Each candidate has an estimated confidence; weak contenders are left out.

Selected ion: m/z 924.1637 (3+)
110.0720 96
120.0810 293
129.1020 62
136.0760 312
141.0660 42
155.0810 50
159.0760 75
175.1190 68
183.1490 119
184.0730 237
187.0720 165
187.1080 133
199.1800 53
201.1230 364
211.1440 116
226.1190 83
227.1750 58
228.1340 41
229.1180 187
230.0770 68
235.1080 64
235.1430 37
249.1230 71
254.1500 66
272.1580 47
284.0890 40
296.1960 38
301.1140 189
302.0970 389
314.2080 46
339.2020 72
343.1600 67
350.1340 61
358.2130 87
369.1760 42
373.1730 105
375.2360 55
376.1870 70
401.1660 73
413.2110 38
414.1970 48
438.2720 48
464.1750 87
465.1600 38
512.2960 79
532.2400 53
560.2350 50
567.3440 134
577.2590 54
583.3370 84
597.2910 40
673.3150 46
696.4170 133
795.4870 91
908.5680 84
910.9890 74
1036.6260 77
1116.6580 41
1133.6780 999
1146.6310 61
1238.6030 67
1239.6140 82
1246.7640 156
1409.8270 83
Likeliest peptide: GEDVYASLLLNDAYLPGALVLAHSLR - 99%
Chemical formula: C126H200N32O38
Monoisotopic mass: 2769.4701 Da
Mass error: -0.3 ppm
Explained intensity: 73%
Bonds covered: 14 of 25
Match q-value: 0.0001
Protein: Glycogenin (gnn, V5ILS6)
Taxon: Neurospora crassa
Observed mass: 2769.469 Da
Assignments: 110.0720: H immonium, 136.0760: Y immonium, 155.0810: int(PG), 159.0760: a2, 175.1190: y1, 183.1490: int(LP-CO), 187.0720: b2, 199.1800: int(LL-CO), 201.1230: int(SL), 211.1440: int(LP), 226.1190: int(PGA), 227.1750: int(LL), 228.1340: int(LN), 230.0770: int(ND), 235.1080: int(YA), 284.0890: b3-H2O, 296.1960: int(SLL-H2O), 301.1140: int(NDA), 302.0970: b3, 314.2080: int(SLL), 339.2020: int(LPGA), 343.1600: int(LND), 350.1340: int(DAY), 358.2130: y3-NH3, 373.1730: a4, 375.2360: y3, 401.1660: b4, 414.1970: int(LNDA), 438.2720: int(PGALV), 464.1750: int(NDAY), 512.2960: y4, 567.3440: y11²⁺, 583.3370: y5, 696.4170: y6, 795.4870: y7, 908.5680: y8, 1036.6260: y10, 1116.6580: y11-NH3, 1133.6780: y11, 1246.7640: y12, 1409.8270: y13

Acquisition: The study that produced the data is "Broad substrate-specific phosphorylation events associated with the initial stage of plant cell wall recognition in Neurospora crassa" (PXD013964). Taxon: Neurospora crassa. Recorded for this sample: strain: FGSC 2489; genotype: wild type; medium: Vogel's salts, pre-grown on 2% sucrose; treatment: glucomannodextrins; dose: 2 mM; time: 2 minute. The protease used was trypsin. Instrument used: Q Exactive.